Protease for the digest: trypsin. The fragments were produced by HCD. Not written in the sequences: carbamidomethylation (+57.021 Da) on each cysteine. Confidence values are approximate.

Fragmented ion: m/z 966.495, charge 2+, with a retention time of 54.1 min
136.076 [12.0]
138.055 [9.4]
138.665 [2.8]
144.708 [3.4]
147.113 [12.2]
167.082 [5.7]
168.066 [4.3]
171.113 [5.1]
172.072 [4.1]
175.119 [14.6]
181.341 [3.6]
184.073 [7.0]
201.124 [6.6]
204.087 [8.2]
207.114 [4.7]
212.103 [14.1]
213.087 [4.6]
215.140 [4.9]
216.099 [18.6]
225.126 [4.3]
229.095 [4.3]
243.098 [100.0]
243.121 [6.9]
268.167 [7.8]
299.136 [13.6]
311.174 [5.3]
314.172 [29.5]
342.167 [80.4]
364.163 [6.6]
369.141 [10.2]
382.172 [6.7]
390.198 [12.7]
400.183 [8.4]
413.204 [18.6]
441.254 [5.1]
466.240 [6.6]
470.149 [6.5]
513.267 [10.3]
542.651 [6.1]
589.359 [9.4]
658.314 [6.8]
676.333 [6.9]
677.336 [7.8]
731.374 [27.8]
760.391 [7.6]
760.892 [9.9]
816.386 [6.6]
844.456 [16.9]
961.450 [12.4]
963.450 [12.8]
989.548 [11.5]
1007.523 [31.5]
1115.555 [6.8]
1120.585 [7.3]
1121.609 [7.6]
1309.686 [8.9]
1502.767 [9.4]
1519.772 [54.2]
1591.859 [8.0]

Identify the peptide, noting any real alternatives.
1) (ac)-AEVAPNSTLYINNLNEK | 99%

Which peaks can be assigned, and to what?
136.076,imm. Y
147.113,y1
171.113,int. VA
212.103,int. PN
215.140,int. TL
229.095,int. NN
243.098,b2
268.167,int. VAP
299.136,int. PNS
314.172,a3
342.167,b3
390.198,y3
400.183,int. PNST
413.204,b4
513.267,int. PNSTL
676.333,int. PNSTLY
731.374,y6
760.391,y13 2+
760.892,y13 2+ 13C
844.456,y7
1007.523,y8
1502.767,y13-NH3
1519.772,y13

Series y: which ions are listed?
y1, y3, y6, y7, y8 and y13.

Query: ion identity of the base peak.
At m/z 243.098: b2, corresponding to the first 2 residues (AE), charge 1+.

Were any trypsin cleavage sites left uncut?
Missed sites: 0.

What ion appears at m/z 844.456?
mz=844.456; ion=y7; description=the last 7 residues (INNLNEK), charge 1+